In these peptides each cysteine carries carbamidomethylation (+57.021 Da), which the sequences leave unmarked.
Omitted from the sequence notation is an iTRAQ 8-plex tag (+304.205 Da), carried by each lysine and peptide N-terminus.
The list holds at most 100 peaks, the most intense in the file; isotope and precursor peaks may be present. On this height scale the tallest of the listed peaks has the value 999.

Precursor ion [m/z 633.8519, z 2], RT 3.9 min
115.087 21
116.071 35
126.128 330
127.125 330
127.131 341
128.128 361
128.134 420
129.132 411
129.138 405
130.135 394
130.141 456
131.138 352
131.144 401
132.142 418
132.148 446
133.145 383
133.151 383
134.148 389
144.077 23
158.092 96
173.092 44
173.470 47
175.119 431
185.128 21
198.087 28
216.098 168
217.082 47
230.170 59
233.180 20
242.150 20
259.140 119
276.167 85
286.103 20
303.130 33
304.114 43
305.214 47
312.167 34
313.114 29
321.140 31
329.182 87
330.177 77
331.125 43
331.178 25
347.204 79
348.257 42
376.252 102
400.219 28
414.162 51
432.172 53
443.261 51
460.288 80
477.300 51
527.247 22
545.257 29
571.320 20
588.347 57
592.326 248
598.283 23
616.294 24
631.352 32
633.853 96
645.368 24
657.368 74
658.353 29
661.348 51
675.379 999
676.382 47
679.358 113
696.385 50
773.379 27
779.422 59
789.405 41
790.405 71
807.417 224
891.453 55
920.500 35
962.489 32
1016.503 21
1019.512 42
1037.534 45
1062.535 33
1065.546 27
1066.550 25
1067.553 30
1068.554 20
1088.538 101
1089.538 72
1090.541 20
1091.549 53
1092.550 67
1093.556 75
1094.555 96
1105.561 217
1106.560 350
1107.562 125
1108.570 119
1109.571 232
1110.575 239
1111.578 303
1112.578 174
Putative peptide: ATDSQLATR (99%)
Monoisotopic mass: 1265.6882 Da
Precursor error: +0.8 ppm
Share of listed intensity explained: 28%
Backbone bonds with an ion: 8 of 8
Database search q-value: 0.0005
Protein: V-type proton ATPase subunit H (VMA13, P41807)
Species: Saccharomyces cerevisiae
Precursor neutral mass: 1265.689 Da
Ions assigned: 158.092 y1-NH3; 175.119 y1; 259.140 y2-NH3; 276.167 y2; 286.103 internal-TDS-H2O; 304.114 internal-TDS; 305.214 tag ion; 313.114 internal-DSQ-H2O; 329.182 internal-SQL; 330.177 y3-NH3; 331.125 internal-DSQ; 331.178 y3-NH3 M+1; 347.204 y3; 348.257 a1; 376.252 b1; 400.219 internal-SQLA; 432.172 internal-TDSQ; 443.261 y4-NH3; 460.288 y4; 477.300 b2; 571.320 y5-NH3; 588.347 y5; 592.326 b3; 633.853 p++; 657.368 y6-H2O; 658.353 y6-NH3; 661.348 b4-H2O; 675.379 y6; 676.382 y6 M+1; 679.358 b4; 773.379 y7-NH3; 779.422 a5; 789.405 b5-H2O; 790.405 y7; 807.417 b5; 891.453 y8; 920.500 b6

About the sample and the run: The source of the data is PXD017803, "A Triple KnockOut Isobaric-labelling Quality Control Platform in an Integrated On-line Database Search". Sample organism: Saccharomyces cerevisiae. The peptides come from proteins digested with trypsin. Fragmentation technique: HCD.